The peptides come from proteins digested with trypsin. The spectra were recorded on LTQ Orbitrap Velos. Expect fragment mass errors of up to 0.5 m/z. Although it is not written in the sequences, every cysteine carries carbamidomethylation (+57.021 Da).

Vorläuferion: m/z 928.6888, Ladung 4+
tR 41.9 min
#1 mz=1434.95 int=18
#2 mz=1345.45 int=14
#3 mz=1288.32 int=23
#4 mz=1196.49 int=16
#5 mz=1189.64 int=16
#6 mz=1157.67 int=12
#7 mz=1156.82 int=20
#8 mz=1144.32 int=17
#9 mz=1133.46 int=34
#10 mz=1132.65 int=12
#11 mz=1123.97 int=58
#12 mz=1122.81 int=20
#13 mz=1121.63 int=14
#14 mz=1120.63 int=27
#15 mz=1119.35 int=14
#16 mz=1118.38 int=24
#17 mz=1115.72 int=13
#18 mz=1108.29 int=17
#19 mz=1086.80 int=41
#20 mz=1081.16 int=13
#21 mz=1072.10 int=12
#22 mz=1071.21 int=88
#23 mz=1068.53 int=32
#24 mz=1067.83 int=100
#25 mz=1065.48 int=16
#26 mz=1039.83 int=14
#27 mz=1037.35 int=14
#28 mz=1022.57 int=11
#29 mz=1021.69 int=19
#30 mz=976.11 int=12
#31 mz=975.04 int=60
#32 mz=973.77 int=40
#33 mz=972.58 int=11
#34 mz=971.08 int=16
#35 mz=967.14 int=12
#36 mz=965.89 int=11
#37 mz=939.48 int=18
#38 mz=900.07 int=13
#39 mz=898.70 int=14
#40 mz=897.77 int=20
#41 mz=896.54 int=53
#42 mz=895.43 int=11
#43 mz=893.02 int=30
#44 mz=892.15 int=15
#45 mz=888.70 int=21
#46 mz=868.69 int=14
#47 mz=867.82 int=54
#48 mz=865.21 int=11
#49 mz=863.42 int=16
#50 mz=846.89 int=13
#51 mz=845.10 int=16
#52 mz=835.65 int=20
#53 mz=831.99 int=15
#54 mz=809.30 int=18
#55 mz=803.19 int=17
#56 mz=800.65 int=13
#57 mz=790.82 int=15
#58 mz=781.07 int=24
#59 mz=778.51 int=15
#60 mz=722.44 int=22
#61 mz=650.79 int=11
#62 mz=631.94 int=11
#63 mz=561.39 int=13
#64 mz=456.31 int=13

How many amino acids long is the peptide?
The peptide has 35 residues.

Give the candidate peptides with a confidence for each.
EDAGEYECHASNSQGQASASAKITVVDALHEIPVK
How sure: fairly high, 90%

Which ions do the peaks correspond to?
1067.83 y21(2+)
1071.21 y30(3+)
975.04 y19(2+)
1123.97 b32(3+)
973.77 y28(3+)
1120.63 y10
722.44 y6
835.65 y7
1021.69 y9
939.48 y18(2+)
1196.49 b23(2+)
831.99 b24(3+)
1121.63 y10+i
1345.45 b12-H2O
456.31 y4
1022.57 y9+i